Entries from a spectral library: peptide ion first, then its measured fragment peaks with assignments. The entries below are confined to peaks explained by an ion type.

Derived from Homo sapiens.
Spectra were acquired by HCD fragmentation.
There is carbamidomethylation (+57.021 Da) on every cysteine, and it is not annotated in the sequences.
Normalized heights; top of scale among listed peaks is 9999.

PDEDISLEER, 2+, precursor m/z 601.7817
<peaks>
175.119, 3589 "y1"
185.092, 3798 "a2"
213.087, 5161 "b2"
304.162, 4104 "y2"
308.162, 1894 "y5-18^2+"
314.135, 451 "a3"
342.130, 1780 "b3"
360.105, 550 "internal DED"
433.208, 1493 "y3"
439.146, 697 "b4-18"
457.159, 5056 "b4"
546.294, 834 "y4"
592.775, 476 "precursor-18^2+"
633.322, 9999 "y5"
746.410, 4648 "y6"
861.433, 4655 "y7"
990.473, 6310 "y8"
1105.499, 7139 "y9"
</peaks>
ID confidence: high, 99%

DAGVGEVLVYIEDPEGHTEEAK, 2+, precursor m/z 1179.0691
<peaks>
129.103, 895 "y1-18"
136.076, 306 "immonium Y"
147.113, 300 "y1"
157.098, 353 "internal GV"
159.077, 476 "a2"
185.165, 348 "internal VL-28"
187.072, 1515 "b2"
213.160, 535 "internal VL"
218.150, 599 "y2"
228.135, 379 "internal AGV"
229.119, 278 "internal EV"
244.093, 4194 "b3"
286.140, 2461 "internal VGE"
315.167, 1914 "a4"
325.151, 375 "b4-18"
343.162, 2805 "b4"
372.188, 295 "a5"
376.223, 393 "internal LVY"
385.209, 488 "internal VGEV"
399.224, 1190 "internal GEVL"
400.183, 1005 "b5"
421.184, 443 "internal PEGH"
476.236, 373 "y4"
501.231, 790 "a6"
511.216, 1260 "b6-18"
521.227, 276 "internal YIED"
522.231, 402 "internal PEGHT"
529.226, 3383 "b6"
577.284, 1285 "y5"
600.300, 1012 "a7"
610.284, 1127 "b7-18"
628.295, 3564 "b7"
651.274, 630 "internal PEGHTE"
713.385, 525 "a8"
714.342, 1226 "y6"
723.367, 983 "b8-18"
741.379, 2431 "b8"
753.357, 289 "y7-18"
771.364, 2357 "y7"
822.437, 412 "b9-18"
840.447, 788 "b9"
900.408, 327 "y8"
979.449, 1537 "y9-18"
997.460, 9999 "y9"
1094.477, 278 "y10-18"
1112.487, 1429 "y10"
1223.520, 492 "y11-18"
1241.530, 1716 "y11"
1354.614, 1857 "y12"
1499.666, 516 "y13-18"
1517.678, 3798 "y13"
1616.747, 1493 "y14"
1729.830, 973 "y15"
</peaks>
ID confidence: high, 99%